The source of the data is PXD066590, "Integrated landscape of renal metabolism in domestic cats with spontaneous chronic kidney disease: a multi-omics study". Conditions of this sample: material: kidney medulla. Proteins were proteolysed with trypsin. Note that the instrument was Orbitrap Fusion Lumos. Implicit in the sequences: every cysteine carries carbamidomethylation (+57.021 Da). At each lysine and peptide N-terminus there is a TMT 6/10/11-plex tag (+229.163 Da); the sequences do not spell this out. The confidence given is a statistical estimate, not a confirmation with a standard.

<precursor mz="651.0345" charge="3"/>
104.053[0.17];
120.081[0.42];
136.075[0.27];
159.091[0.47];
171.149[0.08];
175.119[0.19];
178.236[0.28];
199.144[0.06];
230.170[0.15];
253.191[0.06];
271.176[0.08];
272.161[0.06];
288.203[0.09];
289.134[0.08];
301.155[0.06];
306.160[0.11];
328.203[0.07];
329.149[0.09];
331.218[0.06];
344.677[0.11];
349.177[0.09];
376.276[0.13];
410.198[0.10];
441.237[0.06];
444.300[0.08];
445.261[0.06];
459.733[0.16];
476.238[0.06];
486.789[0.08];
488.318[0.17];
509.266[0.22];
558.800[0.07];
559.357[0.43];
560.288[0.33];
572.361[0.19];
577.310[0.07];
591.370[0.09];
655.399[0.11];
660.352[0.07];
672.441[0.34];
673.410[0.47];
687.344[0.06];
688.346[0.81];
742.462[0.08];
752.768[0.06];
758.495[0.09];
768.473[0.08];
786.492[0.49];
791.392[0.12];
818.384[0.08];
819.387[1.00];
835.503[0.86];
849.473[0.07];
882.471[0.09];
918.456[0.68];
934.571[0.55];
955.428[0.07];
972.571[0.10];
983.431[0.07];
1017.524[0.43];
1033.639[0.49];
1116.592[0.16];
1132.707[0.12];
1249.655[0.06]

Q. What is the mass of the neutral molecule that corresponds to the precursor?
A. First m/z − 1.00728, then × 3: 1950.082 Da.

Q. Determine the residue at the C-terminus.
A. R, arginine.

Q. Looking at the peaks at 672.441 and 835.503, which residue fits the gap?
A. gap=163.062; residue=tyrosine (Y); residue mass=163.063

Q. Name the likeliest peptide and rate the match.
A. TNDQMVVVYLASLIR (0.99)

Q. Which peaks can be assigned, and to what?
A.
  104.053 imm(M)
  136.075 imm(Y)
  171.149 internal VV-CO
  175.119 y1+
  199.144 internal VV
  230.170 whole tag
  271.176 y2-NH3+
  272.161 internal LAS
  288.203 y2+
  331.218 b1+
  445.261 b2+
  488.318 y4+
  559.357 y5+
  560.288 b3+
  660.352 a4+
  672.441 y6+
  688.346 b4+
  791.392 a5+
  819.387 b5+
  835.503 y7+
  918.456 b6+
  934.571 y8+
  1017.524 b7+
  1033.639 y9+
  1116.592 b8+
  1132.707 y10+

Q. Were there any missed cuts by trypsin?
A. No missed cleavages.

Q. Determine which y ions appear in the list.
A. y1, y2, y4, y5, y6, y7, y8, y9 and y10.

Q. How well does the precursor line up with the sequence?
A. Using the theoretical m/z of 651.0343, one obtains an error of +0.3 ppm.

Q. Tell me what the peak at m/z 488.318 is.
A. m/z 488.318: y4+, the last 4 residues (SLIR), charge 1+.